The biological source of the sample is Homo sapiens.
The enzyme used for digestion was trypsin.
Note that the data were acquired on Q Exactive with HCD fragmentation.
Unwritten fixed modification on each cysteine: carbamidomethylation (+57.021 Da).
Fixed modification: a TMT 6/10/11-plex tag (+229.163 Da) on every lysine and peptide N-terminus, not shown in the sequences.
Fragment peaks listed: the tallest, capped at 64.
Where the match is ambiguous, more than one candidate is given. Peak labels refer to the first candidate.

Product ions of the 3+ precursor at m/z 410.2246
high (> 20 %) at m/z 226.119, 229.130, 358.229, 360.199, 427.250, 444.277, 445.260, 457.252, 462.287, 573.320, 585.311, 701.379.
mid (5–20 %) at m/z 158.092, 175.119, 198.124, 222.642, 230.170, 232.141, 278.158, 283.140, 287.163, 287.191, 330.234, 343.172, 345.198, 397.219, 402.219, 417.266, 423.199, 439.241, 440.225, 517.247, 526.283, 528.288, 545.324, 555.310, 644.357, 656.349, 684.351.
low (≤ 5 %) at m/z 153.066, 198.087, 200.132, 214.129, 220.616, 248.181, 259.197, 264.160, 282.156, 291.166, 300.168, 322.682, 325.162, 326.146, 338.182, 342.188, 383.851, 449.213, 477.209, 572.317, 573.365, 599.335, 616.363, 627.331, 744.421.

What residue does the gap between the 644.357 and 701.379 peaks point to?
Gap of 57.022 observed, consistent with residue mass 57.021 for glycine (G).

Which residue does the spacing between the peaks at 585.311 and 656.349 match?
The separation is 71.038, consistent with alanine (A) at residue mass 71.037.

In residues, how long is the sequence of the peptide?
Residues: 11.

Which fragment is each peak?
y1+ +R = 175.119; y2+ +G = 232.141; y3+ +Q = 360.199; y4+ +P = 457.252; y4++ = 229.130; y5+ +A = 528.288; y6+ +G = 585.311; y7+ +A = 656.349; b1+ +G = 287.191; b2+ +A = 358.229; b3+ +S = 445.260; b4+ +Q = 573.320; b5+ +A = 644.357; b6+ +G = 701.379; y1-NH3+ = 158.092; y2-H2O+ = 214.129; y3-H2O+ = 342.188; y3-NH3+ = 343.172; y4-H2O+ = 439.241; y4-NH3+ = 440.225; y4-NH3++ = 220.616; b3-H2O+ = 427.250; b4-H2O+ = 555.310; b5-NH3+ = 627.331; b6-NH3+ = 684.351; a1+ = 259.197; a2+ = 330.234; a3+ = 417.266; a4+ = 545.324; a5+ = 616.363; int(PQ-CO) = 198.124; int(PQ) = 226.119; int(PQG) = 283.140; whole tag = 230.170

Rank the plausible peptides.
{"GASQAGAPQGR": 0.99}

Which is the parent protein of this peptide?
Gelsolin (GSN, P06396), residues 33 to 43.

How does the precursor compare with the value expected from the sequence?
Since the calculated m/z is 410.2247, the error works out to -0.3 ppm.